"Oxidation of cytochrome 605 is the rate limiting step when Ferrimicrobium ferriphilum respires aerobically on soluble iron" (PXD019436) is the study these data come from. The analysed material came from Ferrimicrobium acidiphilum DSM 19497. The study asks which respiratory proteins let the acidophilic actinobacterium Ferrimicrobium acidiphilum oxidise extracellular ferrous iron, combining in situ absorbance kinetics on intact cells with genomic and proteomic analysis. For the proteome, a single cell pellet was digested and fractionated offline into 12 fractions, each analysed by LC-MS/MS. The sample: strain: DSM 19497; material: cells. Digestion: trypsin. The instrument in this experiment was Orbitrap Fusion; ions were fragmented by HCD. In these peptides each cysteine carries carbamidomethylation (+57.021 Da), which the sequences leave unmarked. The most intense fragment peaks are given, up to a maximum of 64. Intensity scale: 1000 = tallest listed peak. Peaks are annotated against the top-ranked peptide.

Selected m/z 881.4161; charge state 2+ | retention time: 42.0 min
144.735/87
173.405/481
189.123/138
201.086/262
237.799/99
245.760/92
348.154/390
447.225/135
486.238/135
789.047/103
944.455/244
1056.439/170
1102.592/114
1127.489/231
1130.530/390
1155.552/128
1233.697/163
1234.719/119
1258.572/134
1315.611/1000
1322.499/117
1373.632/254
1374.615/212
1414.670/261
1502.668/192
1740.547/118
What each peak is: 189.123 y2 | 944.455 y9 | 1130.530 y10 | 1258.572 y11 | 1315.611 y12 | 1414.670 y13 | 201.086 b2 | 348.154 b3 | 447.225 b4 | 1373.632 b12 | 1502.668 b13 | 486.238 b5-H2O
Peptide call: EAFVGQWFDHGVEAGL, almost certain, 99%
Modified residues: none
Elemental formula: C82H112N20O24
Protein: Leucine-binding protein domain-containing protein (FEAC_21700, A0A0D8FSZ8)
Location: 66-81
Organism: Ferrimicrobium acidiphilum
Termini: one end was not made by the enzyme
Stretches of unproven order: E1-A2, F8-V12, G15-L16